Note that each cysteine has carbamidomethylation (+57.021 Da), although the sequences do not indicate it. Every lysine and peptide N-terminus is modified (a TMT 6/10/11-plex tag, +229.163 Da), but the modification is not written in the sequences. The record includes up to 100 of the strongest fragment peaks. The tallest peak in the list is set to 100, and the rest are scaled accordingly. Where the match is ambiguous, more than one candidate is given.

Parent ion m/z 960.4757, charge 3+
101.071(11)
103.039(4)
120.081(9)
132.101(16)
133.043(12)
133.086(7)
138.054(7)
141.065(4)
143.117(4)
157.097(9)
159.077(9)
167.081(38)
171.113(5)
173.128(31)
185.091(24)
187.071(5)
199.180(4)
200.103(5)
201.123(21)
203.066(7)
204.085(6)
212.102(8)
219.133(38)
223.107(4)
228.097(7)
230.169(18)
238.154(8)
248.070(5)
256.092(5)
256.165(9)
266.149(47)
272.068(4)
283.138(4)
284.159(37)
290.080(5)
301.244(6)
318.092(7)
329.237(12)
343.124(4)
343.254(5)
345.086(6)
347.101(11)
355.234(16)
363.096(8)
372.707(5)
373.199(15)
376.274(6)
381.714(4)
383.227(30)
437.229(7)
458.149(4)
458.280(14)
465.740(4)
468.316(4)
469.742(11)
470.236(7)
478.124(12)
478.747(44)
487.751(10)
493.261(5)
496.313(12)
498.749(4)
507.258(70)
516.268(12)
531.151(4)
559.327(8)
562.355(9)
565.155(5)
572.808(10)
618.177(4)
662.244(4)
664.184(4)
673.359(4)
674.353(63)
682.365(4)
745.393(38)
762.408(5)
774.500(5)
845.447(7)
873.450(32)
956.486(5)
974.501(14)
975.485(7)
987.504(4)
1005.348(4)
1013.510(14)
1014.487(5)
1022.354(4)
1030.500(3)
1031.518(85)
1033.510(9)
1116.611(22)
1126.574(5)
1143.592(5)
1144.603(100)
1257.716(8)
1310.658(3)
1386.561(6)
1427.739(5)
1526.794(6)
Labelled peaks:
101.07,imm Q
132.10,y1
133.04,imm C(cam)
201.12,y2-H2O
219.13,y2
230.17,intact tag
266.15,PSV-H2O internal
284.16,PSV internal
301.24,a1
318.09,SDD internal
329.24,b1
345.09,CSD-H2O internal
347.10,GEC internal
363.10,CSD internal
383.23,PSVV internal
458.28,b2
478.12,CSDD internal
496.31,PSVVL internal
559.33,b3
674.35,b4
745.39,b5
873.45,b6
956.49,b7-H2O
974.50,b7
1013.51,b8-H2O
1014.49,b8-NH3
1031.52,b8
1116.61,a9
1144.60,b9
Plausible peptides: {"VETDAQTGLPSVVLGECSDDSASISL": "probable, 90%"}
Error: +3.3 ppm
Share of listed intensity explained: 54%
Bonds covered: 11 of 25
Measured neutral mass: 2878.405 Da
Order not fixed by the main ion series: P10-I24

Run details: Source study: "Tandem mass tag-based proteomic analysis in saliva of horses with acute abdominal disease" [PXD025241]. Source organism: Equus caballus. Experimental condition: material: saliva; mixed conditions: acute abdominal disease and healthy horses with pooled internal standard. The enzyme used for digestion was trypsin. The spectra were recorded on Q Exactive Plus.